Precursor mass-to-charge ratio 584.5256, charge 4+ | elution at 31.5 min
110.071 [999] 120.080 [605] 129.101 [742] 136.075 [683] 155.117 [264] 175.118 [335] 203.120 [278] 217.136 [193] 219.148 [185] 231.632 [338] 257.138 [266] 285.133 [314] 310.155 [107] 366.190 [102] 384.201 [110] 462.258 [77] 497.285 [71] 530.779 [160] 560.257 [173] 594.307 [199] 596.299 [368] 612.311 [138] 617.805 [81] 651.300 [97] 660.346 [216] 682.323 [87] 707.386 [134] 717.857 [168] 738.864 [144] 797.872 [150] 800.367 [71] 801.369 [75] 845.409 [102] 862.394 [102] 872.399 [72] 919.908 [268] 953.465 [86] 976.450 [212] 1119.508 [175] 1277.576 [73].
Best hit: HFVLDEC(+57.02)DKMLEQLDMRR, 0.99
Theoretical neutral mass: 2334.0919 Da; Bond coverage: 11 of 17; Protein match: ATP-dependent RNA helicase DDX39A (DDX39A, O00148); Taxon: Homo sapiens; Neutral mass: 2334.073 Da; Order taken from the database: H1-F2, L11-D15, M16-R17
Peak labels: 110.071 immonium H; 120.080 immonium F; 175.118 y1; 231.632 y3^2+; 257.138 a2; 285.133 b2; 366.190 b3-H2O; 384.201 b3; 462.258 y3; 497.285 b4; 530.779 y8^2+; 560.257 y4-NH3; 596.299 y9^2+; 612.311 b5; 651.300 y15^3+; 660.346 y10^2+; 717.857 y11^2+; 797.872 y12^2+; 862.394 y13^2+; 919.908 y14^2+; 976.450 y15^2+

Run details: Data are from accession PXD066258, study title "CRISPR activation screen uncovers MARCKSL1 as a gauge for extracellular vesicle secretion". The biological source of the sample is Homo sapiens. The study asks how cells balance plasma membrane budding and late endosome fusion in extracellular vesicle release, following up a CRISPRa screen that identified MARCKSL1 as a regulator of CD63 surface display. These runs are gel bands from TurboID proximity biotinylation pull-downs used to find MARCKSL1 interaction partners in human cells. The proteins were cleaved with trypsin. Note that fragmentation was by HCD.